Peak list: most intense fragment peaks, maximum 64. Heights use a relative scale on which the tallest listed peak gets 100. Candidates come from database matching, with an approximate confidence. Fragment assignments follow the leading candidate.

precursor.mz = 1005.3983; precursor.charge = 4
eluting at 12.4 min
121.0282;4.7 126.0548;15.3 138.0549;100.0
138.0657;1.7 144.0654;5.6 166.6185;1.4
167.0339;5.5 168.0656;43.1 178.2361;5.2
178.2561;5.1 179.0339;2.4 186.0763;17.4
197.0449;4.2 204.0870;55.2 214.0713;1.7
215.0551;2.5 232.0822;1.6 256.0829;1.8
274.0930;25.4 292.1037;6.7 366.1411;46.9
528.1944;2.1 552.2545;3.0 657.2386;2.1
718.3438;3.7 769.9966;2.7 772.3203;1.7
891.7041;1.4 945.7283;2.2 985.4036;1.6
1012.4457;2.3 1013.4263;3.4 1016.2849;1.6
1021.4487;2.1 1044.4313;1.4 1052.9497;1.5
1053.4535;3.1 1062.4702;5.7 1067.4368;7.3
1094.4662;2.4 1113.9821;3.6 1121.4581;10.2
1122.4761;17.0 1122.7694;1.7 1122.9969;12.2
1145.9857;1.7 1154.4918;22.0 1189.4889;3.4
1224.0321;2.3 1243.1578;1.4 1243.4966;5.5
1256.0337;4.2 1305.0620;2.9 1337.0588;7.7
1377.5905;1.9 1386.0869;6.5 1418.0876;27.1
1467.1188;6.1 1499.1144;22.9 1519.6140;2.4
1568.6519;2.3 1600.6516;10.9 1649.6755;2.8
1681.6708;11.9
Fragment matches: no ion series assigned
Sequence: not identified
Neutral mass: 4017.564 Da

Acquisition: Taxonomy: Homo sapiens. The sample: material: blood plasma, purified IgG; clinical group: prostate carcinoma; extract: HILIC N-glycopeptide enrichment. Protein digestion was performed with trypsin. How were the spectra acquired? On Orbitrap Fusion Lumos, using HCD.